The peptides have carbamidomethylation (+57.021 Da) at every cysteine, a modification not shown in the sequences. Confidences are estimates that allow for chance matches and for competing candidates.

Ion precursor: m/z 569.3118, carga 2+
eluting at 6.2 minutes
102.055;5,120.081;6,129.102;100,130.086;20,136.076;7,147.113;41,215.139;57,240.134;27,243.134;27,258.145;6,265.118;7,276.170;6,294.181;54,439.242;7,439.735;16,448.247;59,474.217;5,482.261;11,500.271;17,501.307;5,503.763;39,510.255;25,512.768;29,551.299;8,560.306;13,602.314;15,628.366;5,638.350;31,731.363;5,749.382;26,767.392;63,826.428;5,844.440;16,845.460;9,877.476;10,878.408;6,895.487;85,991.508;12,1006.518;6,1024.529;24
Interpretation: LEKEKSEFK (very strong)
Molecular formula: C51H84N12O17
Calculated monoisotopic mass: 1136.6077 Da
Precursor error: +1.1 ppm
Matched intensity: 93%
Backbone bonds with an ion: 7 of 8
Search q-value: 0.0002
Residues whose order the peaks leave open: S6-E7
Assignments:
y1+ 147.113
y2+ 294.181
y4+ 510.255
y5+ 638.350
y6+ 767.392
y7+ 895.487
y7++ 448.247
y8+ 1024.529
y8++ 512.768
b2+ 243.134
b4+ 500.271
b5+ 628.366
b7+ 844.440
b8+ 991.508
y1-H2O+ 129.102
y1-NH3+ 130.086
y2-H2O+ 276.170
y6-H2O+ 749.382
y7-H2O+ 877.476
y7-H2O++ 439.242
y7-NH3++ 439.735
y8-H2O+ 1006.518
y8-H2O++ 503.763
b4-H2O+ 482.261
b7-H2O+ 826.428
a2+ 215.139
prec-H2O++ 560.306
int EK-H2O 240.134
int EK 258.145
int EKSE 474.217
E immonium 102.055
F immonium 120.081

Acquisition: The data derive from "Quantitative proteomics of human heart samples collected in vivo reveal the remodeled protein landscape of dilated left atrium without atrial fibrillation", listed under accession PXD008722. Sample species: Homo sapiens. The sample: material: right atrium biopsy; clinical group: mitral valve regurgitation; fraction: 7. The proteins had been digested by trypsin. Instrument: Q Exactive; fragmentation: HCD.